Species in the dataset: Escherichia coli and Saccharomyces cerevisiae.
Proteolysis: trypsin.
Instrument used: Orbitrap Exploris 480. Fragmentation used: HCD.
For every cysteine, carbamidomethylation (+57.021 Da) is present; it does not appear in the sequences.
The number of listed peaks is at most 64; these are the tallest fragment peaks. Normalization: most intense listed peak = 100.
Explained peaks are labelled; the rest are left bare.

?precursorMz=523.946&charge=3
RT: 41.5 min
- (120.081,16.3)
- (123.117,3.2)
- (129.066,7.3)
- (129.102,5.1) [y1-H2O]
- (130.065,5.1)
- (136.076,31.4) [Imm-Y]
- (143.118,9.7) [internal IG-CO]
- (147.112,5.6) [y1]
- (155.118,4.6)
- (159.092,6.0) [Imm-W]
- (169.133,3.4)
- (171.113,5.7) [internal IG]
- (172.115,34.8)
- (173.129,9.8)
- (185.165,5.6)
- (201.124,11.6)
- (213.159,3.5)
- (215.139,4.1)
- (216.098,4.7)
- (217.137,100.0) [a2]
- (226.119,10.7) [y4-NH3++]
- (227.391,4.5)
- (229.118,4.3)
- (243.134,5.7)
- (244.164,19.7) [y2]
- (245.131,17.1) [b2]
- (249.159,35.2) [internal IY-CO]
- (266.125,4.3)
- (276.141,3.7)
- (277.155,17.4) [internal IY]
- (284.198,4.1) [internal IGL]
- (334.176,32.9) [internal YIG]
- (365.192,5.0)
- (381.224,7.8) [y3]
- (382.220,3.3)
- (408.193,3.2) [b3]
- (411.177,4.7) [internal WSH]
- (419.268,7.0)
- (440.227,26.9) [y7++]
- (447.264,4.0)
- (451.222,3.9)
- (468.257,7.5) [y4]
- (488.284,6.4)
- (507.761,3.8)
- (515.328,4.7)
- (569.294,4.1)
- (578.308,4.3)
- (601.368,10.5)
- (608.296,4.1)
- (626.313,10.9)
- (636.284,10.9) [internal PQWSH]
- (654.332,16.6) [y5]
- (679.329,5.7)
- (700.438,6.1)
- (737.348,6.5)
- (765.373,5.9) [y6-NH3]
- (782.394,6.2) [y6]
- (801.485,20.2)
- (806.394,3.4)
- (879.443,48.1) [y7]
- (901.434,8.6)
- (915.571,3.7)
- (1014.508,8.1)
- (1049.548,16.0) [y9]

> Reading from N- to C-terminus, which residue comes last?
Lysine, i.e. K.

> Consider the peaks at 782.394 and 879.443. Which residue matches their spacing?
A gap of 97.049 fits proline (P), residue mass 97.053.

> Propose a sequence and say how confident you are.
MIYIGLPQWSHPK 99%
Likely interfering peptide: MLTVIAEIR (2+), giving 488.284 is y4, 601.368 is y5, 700.438 is y6, 801.485 is y7